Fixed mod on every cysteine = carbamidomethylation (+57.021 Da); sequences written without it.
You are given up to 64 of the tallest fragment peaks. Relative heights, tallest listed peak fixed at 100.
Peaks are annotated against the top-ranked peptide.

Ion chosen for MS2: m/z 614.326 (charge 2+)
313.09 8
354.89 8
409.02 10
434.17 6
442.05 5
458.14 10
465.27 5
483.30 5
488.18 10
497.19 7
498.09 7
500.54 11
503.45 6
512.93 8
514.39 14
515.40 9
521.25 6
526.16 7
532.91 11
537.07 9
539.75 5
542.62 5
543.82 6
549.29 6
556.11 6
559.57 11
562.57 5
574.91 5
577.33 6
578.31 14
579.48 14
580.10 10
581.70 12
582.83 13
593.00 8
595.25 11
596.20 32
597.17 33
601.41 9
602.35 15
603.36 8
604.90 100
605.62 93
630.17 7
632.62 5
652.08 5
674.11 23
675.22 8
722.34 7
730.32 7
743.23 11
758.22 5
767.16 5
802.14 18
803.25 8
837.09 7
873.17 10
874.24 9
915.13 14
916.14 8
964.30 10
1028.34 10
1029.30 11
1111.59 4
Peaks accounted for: 313.09 b3, 409.02 b4-17, 458.14 y9(2+), 488.18 y5, 526.16 a5, 537.07 b5-17, 604.90 p-18(2+), 652.08 b6-17, 674.11 y7, 675.22 y7 isotope, 722.34 b7-18, 802.14 y8, 803.25 y8 isotope, 915.13 y9, 916.14 y9 isotope, 964.30 b10-18, 1028.34 y10
Top hit: QAILQDAGANAR
Reliability: almost certain
Monoisotopic mass: 1226.6367 Da; Explained intensity: 34%; Bond coverage: 5 of 11; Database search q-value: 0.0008; Organism: Ceratopteris richardii; Residues the ladder does not order: Q1-A2, D6-A7, G8-R12

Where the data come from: The sample comes from Ceratopteris richardii. The sample: run type: fraction series; material: frond extract; extract: native extract, size exclusion chromatography. Digestion was done with trypsin. Instrument for these spectra: Orbitrap Fusion. Expect fragment mass errors of up to 0.5 m/z.